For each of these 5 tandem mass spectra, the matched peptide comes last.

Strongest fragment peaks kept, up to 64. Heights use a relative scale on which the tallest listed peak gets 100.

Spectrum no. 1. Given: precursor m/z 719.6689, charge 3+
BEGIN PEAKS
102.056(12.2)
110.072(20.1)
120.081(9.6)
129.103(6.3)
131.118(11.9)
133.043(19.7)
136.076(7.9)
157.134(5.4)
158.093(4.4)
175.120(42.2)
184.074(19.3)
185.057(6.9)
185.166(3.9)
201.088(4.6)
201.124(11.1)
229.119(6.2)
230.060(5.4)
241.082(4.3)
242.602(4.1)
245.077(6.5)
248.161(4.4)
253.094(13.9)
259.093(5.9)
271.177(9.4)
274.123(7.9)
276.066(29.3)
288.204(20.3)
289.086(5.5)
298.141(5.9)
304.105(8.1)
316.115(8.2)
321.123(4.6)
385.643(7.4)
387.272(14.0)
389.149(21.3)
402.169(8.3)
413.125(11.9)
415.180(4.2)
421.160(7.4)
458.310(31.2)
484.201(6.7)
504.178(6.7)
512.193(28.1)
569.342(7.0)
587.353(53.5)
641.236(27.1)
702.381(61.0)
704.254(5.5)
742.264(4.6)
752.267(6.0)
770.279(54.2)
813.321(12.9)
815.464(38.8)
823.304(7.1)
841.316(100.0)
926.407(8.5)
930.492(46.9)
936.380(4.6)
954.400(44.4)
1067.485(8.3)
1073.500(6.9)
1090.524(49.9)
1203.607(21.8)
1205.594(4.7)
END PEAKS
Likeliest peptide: HDC[Carbamidomethyl]VEEAILC[Carbamidomethyl]DIDEAVIR (99%)
Modified residues: carbamidomethylation on C3 and carbamidomethylation on C10
Theoretical neutral mass: 2155.9878 Da
Explained intensity: 87%
Organism: Neurospora crassa
Precursor neutral mass: 2155.985 Da
Ion assignments: b7+ at 841.32, y6+ at 702.38, b6+ at 770.28, y5+ at 587.35, y9+ at 1090.52, y8+ at 930.49, b8+ at 954.40, y1+ at 175.12, y7+ at 815.46, y4+ at 458.31, int. DC[Carbamidomethyl] at 276.07, b4+ at 512.19, b5+ at 641.24, y10+ at 1203.61, int. C[Carbamidomethyl]VE at 389.15, y2+ at 288.20, imm H at 110.07, imm C(cam) at 133.04, y3+ at 387.27, b2+ at 253.09, a7+ at 813.32, imm E at 102.06, b3+ at 413.13, int. VE-CO at 201.12, y2-NH3+ at 271.18, b16-H2O++ at 926.41, b9+ at 1067.49, int. DEA at 316.12, int. LC[Carbamidomethyl] at 274.12, b7++ at 421.16, b6++ at 385.64, b7-H2O+ at 823.30, y5-H2O+ at 569.34, y9-NH3+ at 1073.50, int. DC[Carbamidomethyl]VE at 504.18, a4+ at 484.20, int. DE at 245.08, int. VE at 229.12, b6-H2O+ at 752.27, int. EE at 259.09, b5++ at 321.12, int. EA at 201.09, y1-NH3+ at 158.09, int. EE-H2O at 241.08, int. DEAV at 415.18

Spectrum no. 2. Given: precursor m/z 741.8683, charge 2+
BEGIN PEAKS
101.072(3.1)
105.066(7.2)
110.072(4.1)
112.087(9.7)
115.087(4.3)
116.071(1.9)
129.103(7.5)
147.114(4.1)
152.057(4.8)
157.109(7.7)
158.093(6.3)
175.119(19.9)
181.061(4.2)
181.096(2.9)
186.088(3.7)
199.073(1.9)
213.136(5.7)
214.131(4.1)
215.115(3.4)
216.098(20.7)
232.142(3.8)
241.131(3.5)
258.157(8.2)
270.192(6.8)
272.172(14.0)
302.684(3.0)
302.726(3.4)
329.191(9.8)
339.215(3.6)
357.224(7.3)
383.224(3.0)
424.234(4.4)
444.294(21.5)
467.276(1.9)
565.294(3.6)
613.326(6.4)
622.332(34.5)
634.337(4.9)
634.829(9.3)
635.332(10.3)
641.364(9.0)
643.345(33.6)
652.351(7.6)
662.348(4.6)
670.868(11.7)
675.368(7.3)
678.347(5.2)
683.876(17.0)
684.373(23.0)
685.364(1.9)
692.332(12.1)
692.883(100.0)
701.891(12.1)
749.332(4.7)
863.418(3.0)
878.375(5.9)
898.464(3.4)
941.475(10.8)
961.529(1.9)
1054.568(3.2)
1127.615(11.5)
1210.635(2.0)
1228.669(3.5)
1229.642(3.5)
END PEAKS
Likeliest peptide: RTPS[Phospho]ISTTDLVGR (90%)
Modified residues: phosphorylation on S4
Theoretical neutral mass: 1481.7239 Da
Explained intensity: 44%
Organism: Neurospora crassa
Precursor neutral mass: 1481.722 Da
Ion assignments: p-H3PO4++ at 692.88, y6-NH3+ at 643.35, y4+ at 444.29, y1+ at 175.12, y11-H3PO4+ at 1127.62, b9-H3PO4+ at 941.48, imm R-NH3 at 112.09, b2+ at 258.16, y1-H2O+ at 157.11, y1-NH3+ at 158.09, b4-H3PO4+ at 424.23, y2-H2O+ at 214.13, y2+ at 232.14, b2-NH3+ at 241.13, y12-H3PO4+ at 1228.67, y2-NH3+ at 215.12, b10-H3PO4+ at 1054.57, b12-H3PO4+ at 1210.64, y9+ at 961.53

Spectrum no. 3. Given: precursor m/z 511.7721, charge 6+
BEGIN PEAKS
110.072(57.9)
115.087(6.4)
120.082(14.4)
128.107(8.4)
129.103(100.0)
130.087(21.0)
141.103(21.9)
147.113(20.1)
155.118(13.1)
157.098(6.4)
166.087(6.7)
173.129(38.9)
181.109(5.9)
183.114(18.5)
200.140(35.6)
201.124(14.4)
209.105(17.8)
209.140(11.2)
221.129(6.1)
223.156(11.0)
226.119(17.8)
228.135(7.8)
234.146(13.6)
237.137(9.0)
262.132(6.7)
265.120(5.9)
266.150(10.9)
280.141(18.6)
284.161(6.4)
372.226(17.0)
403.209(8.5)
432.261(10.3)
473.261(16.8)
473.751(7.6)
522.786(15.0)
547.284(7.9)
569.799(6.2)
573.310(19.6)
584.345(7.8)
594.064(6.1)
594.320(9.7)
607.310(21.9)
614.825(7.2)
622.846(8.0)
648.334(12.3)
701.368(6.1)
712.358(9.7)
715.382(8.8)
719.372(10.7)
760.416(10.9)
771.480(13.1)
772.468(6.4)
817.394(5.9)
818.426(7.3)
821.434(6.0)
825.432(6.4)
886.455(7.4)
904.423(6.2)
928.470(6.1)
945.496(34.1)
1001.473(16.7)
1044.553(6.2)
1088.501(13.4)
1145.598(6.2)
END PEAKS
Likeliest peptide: NLAAHVSPAFRVEEGDKVTVGQC[Carbamidomethyl]RPLSK (90%)
Modified residues: carbamidomethylation on C23
Theoretical neutral mass: 3064.5876 Da
Explained intensity: 44%
Organism: Neurospora crassa
Precursor neutral mass: 3064.589 Da
Ion assignments: y1-H2O+ at 129.10, imm H at 110.07, a2+ at 200.14, y8+ at 945.50, y1-NH3+ at 130.09, y1+ at 147.11, y10++ at 573.31, int. AAH at 280.14, y9++ at 522.79, imm F at 120.08, y2+ at 234.15, int. VSP-H2O at 266.15, y6+ at 760.42, y11++ at 622.85, b2+ at 228.14, int. VSP at 284.16, y8-NH3+ at 928.47

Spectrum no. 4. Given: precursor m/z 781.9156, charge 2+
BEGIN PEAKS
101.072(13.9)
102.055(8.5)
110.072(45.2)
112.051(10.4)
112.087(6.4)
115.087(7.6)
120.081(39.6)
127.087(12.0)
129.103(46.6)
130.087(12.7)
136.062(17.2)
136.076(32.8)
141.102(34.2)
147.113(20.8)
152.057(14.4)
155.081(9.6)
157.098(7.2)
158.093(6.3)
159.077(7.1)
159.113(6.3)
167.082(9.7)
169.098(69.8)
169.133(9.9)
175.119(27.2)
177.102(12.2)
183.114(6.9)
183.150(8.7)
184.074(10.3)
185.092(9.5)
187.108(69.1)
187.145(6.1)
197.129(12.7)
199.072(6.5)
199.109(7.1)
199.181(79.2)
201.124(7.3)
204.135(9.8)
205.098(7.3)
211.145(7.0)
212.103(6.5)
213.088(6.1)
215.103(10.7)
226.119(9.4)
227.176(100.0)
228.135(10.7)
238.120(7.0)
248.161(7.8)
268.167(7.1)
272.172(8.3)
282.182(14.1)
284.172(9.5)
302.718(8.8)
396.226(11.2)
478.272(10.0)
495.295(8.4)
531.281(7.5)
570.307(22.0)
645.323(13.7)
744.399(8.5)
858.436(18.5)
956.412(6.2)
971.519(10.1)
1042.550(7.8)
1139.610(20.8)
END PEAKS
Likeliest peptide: LLVPAINVNDS[Phospho]VTK (98%)
Modified residues: phosphorylation on S11
Theoretical neutral mass: 1561.8117 Da
Explained intensity: 39%
Organism: Neurospora crassa
Precursor neutral mass: 1561.817 Da
Ion assignments: b2+ at 227.18, a2+ at 199.18, y1-H2O+ at 129.10, y11-H3PO4++ at 570.31, y11-H3PO4+ at 1139.61, y1+ at 147.11, y8-H3PO4+ at 858.44, int. PAI at 282.18, y6-H3PO4+ at 645.32, y1-NH3+ at 130.09, int. PAIN at 396.23, y9-H3PO4+ at 971.52, y7-H3PO4+ at 744.40, int. PAINV at 495.30, y10-H3PO4+ at 1042.55, y2+ at 248.16, y5-H3PO4+ at 531.28, int. VPA at 268.17, y8+ at 956.41

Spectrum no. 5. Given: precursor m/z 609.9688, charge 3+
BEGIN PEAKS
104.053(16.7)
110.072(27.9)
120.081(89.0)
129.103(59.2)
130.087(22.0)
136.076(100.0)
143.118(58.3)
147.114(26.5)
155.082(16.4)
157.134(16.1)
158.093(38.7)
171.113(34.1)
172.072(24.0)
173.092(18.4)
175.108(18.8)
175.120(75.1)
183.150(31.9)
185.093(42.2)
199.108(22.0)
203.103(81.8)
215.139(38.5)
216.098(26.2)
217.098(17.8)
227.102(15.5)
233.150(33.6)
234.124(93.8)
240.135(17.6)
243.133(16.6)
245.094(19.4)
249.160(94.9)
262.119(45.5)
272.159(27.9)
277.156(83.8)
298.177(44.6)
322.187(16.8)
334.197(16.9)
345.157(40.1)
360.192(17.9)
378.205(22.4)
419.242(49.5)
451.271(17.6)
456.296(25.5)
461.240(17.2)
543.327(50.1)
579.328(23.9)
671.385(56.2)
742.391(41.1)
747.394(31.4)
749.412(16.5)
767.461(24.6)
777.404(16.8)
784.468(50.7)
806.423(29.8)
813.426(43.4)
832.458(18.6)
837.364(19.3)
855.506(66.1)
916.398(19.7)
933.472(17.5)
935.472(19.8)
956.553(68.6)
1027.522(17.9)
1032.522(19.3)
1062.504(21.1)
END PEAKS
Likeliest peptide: EKGGDTNVDVAYQYLR (90%)
Modified residues: none
Theoretical neutral mass: 1826.8799 Da
Explained intensity: 17%
Organism: Neurospora crassa
Precursor neutral mass: 1826.885 Da
Ion assignments: imm Y at 136.08, y1+ at 175.12, y6+ at 813.43, y5+ at 742.39, y1-NH3+ at 158.09, y4+ at 579.33, b9+ at 916.40, y8+ at 1027.52, y3+ at 451.27, b2-H2O+ at 240.14

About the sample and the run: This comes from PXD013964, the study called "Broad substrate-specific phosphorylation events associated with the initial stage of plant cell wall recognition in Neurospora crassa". The sample was taken from Neurospora crassa. Cleaved with trypsin. Spectrometer: Q Exactive.